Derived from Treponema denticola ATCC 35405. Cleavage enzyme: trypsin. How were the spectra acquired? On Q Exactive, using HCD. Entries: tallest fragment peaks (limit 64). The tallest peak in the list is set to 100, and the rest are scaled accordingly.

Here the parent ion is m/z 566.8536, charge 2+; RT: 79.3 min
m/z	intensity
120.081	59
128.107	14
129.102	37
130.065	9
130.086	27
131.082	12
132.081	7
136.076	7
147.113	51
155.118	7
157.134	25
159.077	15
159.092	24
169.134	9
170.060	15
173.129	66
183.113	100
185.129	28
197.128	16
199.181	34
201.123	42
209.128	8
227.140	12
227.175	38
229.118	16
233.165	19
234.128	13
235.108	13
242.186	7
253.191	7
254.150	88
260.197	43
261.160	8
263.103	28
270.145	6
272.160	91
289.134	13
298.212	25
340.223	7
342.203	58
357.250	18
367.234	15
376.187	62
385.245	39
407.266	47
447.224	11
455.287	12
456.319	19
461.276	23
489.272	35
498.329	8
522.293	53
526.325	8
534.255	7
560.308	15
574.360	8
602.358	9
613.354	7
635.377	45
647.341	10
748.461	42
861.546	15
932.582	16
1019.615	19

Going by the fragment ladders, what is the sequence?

The precursor's neutral mass is 1131.693 Da, given m/z 566.8536 and charge 2+.

y series, C-terminal end first, starting from the mass of water plus a proton (19.018):
y1 147.113: +128.095 = K
y2 260.197: +113.084 = L/I
y3 407.266: +147.069 = F
y4 522.293: +115.027 = D
y5 635.377: +113.084 = L/I
y6 748.461: +113.084 = L/I
y7 861.546: +113.085 = L/I
y8 932.582: +71.036 = A
y9 1019.615: +87.033 = S
Beyond the last y ion, up to the whole peptide (MH+): 113.08 = L/I

b series, read from the N-terminus, beginning at a proton (1.007):
b2 201.123: +200.116 = perhaps L/I + S, or T + V (order unknown)
b3 272.160: +71.037 = A
b4 385.245: +113.085 = L/I
b5 498.329: +113.084 = L/I

The peptide in the match is ISALLIDFIK, at 1131.690 Da by calculation. The steps do not tell L from I, so the letters chosen there are not shown by the ladders.

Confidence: firm
Fragment ions: 183.113 is b2-H2O | 272.160 is b3 | 254.150 is b3-H2O | 173.129 is a2 | 376.187 is internal-IDF | 120.081 is immonium F | 342.203 is internal-LID | 522.293 is y4 | 147.113 is y1 | 407.266 is y3 | 635.377 is y5 | 260.197 is y2 | 201.123 is b2 | 748.461 is y6 | 385.245 is b4 | 227.175 is internal-LL | 129.102 is y1-H2O | 489.272 is internal-LIDF | 199.181 is internal-LL-CO | 263.103 is internal-DF | 185.129 is internal-AL | 130.086 is y1-NH3 | 157.134 is internal-AL-CO | 298.212 is internal-ALL | 1019.615 is y9 | 233.165 is internal-FI-CO | 357.250 is a4 | 932.582 is y8 | 229.118 is internal-ID | 159.077 is internal-SA | 367.234 is b4-H2O | 861.546 is y7 | 235.108 is internal-DF-CO | 131.082 is internal-SA-CO | 455.287 is internal-LLID | 498.329 is b5 | 261.160 is internal-FI | 242.186 is y2-H2O